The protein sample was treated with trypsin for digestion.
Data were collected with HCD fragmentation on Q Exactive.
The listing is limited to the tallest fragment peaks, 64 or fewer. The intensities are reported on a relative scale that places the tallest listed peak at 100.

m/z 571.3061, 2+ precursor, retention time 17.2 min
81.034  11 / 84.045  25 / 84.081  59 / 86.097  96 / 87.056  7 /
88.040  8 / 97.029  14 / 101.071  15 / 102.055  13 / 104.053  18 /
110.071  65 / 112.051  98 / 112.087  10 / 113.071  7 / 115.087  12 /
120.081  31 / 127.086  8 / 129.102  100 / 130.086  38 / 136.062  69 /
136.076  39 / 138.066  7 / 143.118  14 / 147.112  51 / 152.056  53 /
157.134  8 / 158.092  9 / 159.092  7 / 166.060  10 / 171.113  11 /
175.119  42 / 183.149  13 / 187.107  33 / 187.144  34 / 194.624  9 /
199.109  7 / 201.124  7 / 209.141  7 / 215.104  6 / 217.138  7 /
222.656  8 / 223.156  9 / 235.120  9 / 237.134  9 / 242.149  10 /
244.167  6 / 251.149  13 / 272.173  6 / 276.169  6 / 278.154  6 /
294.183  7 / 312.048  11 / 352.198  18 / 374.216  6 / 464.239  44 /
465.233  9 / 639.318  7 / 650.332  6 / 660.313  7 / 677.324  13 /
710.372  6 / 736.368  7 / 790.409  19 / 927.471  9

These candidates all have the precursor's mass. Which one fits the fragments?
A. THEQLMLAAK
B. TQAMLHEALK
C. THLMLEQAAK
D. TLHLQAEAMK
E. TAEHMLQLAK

Result: D, TLHLQAEAMK. A count of matched b and y ions gives 1 for A, 1 for B, 3 for C, 7 for D and 1 for E.

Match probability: 99%
Peak labels: {"y1": 147.11, "y2": 278.15, "y6": 677.32, "y7": 790.41, "y8": 927.47, "y8 2+": 464.24, "b3": 352.20, "y1-H2O": 129.10, "y1-NH3": 130.09, "a2": 187.14, "immonium E-H2O": 84.05, "immonium K-NH3": 84.08, "immonium L/I": 86.10, "immonium Q": 101.07, "immonium E": 102.06, "immonium M": 104.05, "immonium H": 110.07}